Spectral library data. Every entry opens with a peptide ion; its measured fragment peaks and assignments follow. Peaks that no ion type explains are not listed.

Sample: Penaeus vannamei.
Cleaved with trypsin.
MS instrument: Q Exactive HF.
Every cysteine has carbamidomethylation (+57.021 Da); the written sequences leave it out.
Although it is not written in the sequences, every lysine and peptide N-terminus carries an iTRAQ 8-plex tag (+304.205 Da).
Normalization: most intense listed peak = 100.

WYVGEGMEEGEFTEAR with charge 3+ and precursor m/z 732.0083
102.055 [47] <Imm-E>
104.053 [46] <Imm-M>
136.075 [76] <Imm-Y>
157.097 [9] <int(VG)>
158.092 [9] <y1-NH3>
159.076 [10] <int(GE-CO)>
159.091 [21] <Imm-W>
161.074 [12] <int(GM-CO)>
175.119 [43] <y1>
187.071 [47] <int(GE)>
189.069 [14] <int(GM)>
241.081 [14] <int(EE-H2O)>
244.092 [28] <int(GEG)>
246.155 [60] <y2>
259.091 [13] <int(EE)>
261.089 [15] <int(ME)>
375.197 [17] <y3>
463.294 [17] <a1>
476.245 [43] <y4>
491.289 [78] <b1>
623.314 [65] <y5>
626.357 [17] <a2>
654.353 [88] <b2>
752.349 [20] <y6>
753.424 [53] <b3>
809.378 [100] <y7>
920.408 [12] <y8-H2O>
938.420 [57] <y8>
996.505 [67] <b6>
1049.454 [16] <y9-H2O>
1067.461 [38] <y9>
1127.536 [12] <b7>
1255.515 [12] <y11>
1441.580 [8] <y13>
Conf.: secure, 99%

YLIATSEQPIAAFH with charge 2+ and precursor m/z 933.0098
110.071 [37] <Imm-H>
136.075 [9] <Imm-Y>
156.076 [100] <y1>
183.149 [17] <int(PI-CO)>
211.144 [8] <int(PI)>
282.181 [12] <int(PIA)>
285.134 [9] <y2-H2O>
303.144 [28] <y2>
345.137 [4] <int(SEQ)>
353.217 [8] <int(PIAA)>
374.181 [12] <y3>
440.280 [9] <a1>
445.218 [13] <y4>
468.273 [42] <b1>
500.282 [3] <int(PIAAF)>
553.362 [6] <a2>
581.357 [31] <b2>
655.357 [13] <y6>
694.440 [25] <b3>
765.481 [17] <b4>
866.529 [9] <b5>
935.544 [5] <b6-H2O>
1064.586 [4] <b7-H2O>
1082.603 [8] <b7>
1210.658 [24] <b8>
Conf.: secure, 99%

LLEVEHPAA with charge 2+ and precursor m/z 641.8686
102.055 [11] <Imm-E>
110.071 [100] <Imm-H>
258.144 [93] <y3>
377.192 [13] <y4-H2O>
390.299 [9] <a1>
418.293 [49] <b1>
513.299 [33] <b6++>
531.378 [20] <b2>
660.421 [46] <b3>
759.489 [31] <b4>
888.533 [75] <b5>
997.591 [11] <a6>
1025.589 [17] <b6>
Conf.: secure, 98%

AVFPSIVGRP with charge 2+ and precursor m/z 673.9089
167.081 [3] <int(PS-H2O)>
185.092 [3] <int(PS)>
255.144 [5] <y2-NH3>
271.176 [3] <y5++>
272.175 [3] <y2>
298.174 [5] <int(PSI)>
305.210 [13] <whole tag>
329.192 [8] <y3>
348.252 [7] <a1>
376.248 [100] <b1>
397.244 [7] <int(PSIV)>
428.260 [4] <y4>
447.321 [11] <a2>
475.316 [46] <b2>
594.386 [8] <a3>
610.369 [5] <y6-H2O>
616.373 [15] <b9++>
622.387 [24] <b3>
628.374 [10] <y6>
708.408 [6] <y7-NH3>
725.432 [54] <y7>
788.461 [4] <b5-H2O>
806.464 [5] <b5>
855.479 [4] <y8-NH3>
872.498 [44] <y8>
919.555 [6] <b6>
971.567 [57] <y9>
1018.614 [3] <b7>
Conf.: secure, 99%